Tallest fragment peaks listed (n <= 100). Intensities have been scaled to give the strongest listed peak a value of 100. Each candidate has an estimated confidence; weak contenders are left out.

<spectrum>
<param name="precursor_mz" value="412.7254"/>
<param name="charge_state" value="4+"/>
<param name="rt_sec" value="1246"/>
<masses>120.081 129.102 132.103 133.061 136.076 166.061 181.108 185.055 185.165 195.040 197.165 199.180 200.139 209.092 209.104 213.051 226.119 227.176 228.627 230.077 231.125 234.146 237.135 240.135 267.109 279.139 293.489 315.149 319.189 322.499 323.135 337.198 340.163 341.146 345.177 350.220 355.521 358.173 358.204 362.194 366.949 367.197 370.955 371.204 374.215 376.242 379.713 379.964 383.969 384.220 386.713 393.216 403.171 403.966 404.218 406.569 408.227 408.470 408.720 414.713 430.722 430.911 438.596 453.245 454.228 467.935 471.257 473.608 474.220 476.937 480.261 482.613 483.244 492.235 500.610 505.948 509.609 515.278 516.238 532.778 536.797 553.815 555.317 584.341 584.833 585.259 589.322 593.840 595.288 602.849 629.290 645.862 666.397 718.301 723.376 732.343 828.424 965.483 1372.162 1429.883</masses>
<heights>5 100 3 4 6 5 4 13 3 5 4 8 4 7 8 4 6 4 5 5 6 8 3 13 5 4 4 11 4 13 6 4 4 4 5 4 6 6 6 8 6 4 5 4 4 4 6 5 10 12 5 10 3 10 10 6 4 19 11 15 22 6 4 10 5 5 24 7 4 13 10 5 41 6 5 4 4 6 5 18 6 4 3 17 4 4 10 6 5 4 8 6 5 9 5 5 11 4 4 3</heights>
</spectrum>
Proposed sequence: DNKLLVHAKHEEKS
Certainty: confident, 99%
Molecular formula: C71H118N22O23 | Intensity explained: 41% | Cleavages seen: 10 of 13 | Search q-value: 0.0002 | Neutral mass: 1646.872 Da | Order taken from the database: A8-K9, K13-S14
Interpreted peaks:
b2-NH3	213.051
b2	230.077
y2	234.146
y5²⁺	315.149
y8³⁺	322.499
int. HAK	337.198
b3-H2O	340.163
b3-NH3	341.146
y3-H2O	345.177
int. LVH	350.220
y9³⁺	355.521
b3	358.173
y13⁴⁺	383.969
y13⁴⁺ 13C	384.220
y10³⁺	393.216
precursor-H2O⁴⁺	408.227
precursor-NH3⁴⁺	408.470
precursor-NH3⁴⁺ 13C	408.720
y7²⁺	414.713
y11³⁺	430.911
b4-H2O	453.245
b4-NH3	454.228
b4	471.257
y12³⁺	473.608
y4-H2O	474.220
y8²⁺	483.244
y4	492.235
y9²⁺	532.778
b5	584.341
y10²⁺	589.322
y5	629.290
y11²⁺	645.862
y7	828.424
y8	965.483

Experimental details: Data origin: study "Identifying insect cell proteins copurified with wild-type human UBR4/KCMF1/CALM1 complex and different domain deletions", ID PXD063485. Derived from Trichoplusia ni. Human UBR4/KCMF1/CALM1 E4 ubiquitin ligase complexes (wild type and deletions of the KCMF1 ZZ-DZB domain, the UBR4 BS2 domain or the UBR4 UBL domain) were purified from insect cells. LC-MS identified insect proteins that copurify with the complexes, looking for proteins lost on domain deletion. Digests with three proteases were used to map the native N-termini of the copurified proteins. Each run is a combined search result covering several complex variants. The digest was prepared with Asp-N. Instrument: Orbitrap Exploris 480 (fragmentation by HCD).